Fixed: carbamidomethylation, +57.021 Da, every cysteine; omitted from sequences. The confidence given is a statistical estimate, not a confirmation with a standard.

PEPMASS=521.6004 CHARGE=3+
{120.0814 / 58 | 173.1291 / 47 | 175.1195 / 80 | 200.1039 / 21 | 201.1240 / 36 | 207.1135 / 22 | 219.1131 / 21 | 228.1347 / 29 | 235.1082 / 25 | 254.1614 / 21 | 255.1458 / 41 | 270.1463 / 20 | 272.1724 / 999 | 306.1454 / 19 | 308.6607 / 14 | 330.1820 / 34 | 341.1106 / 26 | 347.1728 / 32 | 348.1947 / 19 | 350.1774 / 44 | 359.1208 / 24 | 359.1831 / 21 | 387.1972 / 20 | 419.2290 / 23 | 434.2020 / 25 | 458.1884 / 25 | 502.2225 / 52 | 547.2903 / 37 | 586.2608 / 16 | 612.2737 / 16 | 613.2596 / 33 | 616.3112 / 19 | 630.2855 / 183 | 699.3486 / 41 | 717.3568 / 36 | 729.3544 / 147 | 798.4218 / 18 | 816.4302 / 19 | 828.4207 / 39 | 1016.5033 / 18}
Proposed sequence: LSFAQSTVVQDDPR
Estimated confidence: 0.99
Modifications: none | Formula: C67H107N19O24 | Theoretical neutral mass: 1561.7736 Da | Precursor mass error: +3.7 ppm | Share of listed intensity explained: 92% | Backbone bonds with an ion: 11 of 13 | Taxon: Homo sapiens
Labelled peaks:
175.12: y1
272.17: y2
387.20: y3
502.22: y4
630.29: y5
729.35: y6
828.42: y7
1016.50: y9
201.12: b2
348.19: b3
419.23: b4
547.29: b5
254.16: y2-H2O
255.15: y2-NH3
612.27: y5-H2O
613.26: y5-NH3
330.18: b3-H2O
616.31: b6-H2O
717.36: b7-H2O
816.43: b8-H2O
173.13: a2
200.10: internal AQ
207.11: internal SF-CO
219.11: internal FA
228.13: internal VQ
235.11: internal SF
306.15: internal SFA
347.17: internal FAQ
359.12: internal QDD
434.20: internal SFAQ
458.19: internal VQDD
120.08: immonium F

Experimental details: Sample origin: Homo sapiens. The technique used to fragment the peptides was HCD.